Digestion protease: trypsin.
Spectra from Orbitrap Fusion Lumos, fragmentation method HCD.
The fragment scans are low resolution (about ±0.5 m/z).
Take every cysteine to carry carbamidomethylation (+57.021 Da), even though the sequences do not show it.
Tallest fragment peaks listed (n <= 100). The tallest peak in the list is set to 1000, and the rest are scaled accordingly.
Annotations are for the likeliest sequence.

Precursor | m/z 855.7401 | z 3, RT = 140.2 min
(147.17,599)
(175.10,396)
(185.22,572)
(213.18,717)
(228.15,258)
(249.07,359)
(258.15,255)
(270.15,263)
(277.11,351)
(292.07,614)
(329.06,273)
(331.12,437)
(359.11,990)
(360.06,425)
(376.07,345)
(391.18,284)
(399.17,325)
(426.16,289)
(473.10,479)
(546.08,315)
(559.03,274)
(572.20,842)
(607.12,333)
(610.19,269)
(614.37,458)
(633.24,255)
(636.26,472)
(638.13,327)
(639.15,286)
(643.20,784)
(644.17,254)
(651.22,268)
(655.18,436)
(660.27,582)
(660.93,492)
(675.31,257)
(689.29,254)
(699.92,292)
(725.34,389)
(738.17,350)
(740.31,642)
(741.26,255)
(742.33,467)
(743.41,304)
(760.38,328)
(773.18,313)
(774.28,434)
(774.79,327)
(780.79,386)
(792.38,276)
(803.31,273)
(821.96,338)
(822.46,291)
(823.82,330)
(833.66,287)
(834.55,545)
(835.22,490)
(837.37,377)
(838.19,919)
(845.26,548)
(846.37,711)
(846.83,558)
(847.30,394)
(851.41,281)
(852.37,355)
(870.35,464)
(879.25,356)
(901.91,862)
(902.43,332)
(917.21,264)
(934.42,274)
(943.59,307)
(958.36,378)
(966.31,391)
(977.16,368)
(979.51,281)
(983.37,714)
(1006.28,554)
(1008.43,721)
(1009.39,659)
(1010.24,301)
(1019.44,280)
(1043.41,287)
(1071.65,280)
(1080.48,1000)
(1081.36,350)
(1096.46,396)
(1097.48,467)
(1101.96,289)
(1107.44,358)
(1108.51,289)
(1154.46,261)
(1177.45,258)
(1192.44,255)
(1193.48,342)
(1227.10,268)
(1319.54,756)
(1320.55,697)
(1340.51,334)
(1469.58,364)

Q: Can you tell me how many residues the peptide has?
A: Length: 22 residues.

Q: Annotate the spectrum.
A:
175.10 y1+
359.11 y3+
426.16 y7++
473.10 y4+
636.26 y5+
655.18 b6+
742.33 b7+
851.41 y7+
870.35 b8+
966.31 y8+
983.37 b9+
1080.48 y9+
1081.36 y9+ isotope
1096.46 b10+
1177.45 y20-NH3++ or y20-H2O++
1193.48 y10+
1340.51 y11+
1469.58 y12+

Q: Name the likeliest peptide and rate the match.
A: GHFAELSQLLEM(ox)LNDSQYNPSR
How sure: 0.99
Other possibilities: none found

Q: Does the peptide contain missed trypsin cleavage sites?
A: The peptide contains none.

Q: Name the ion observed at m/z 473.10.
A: The peak at m/z 473.10 is y4+: the last 4 residues (NPSR), charge 1+.

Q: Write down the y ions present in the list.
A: y1, y3, y4, y5, y7, y8, y9, y10, y11 and y12.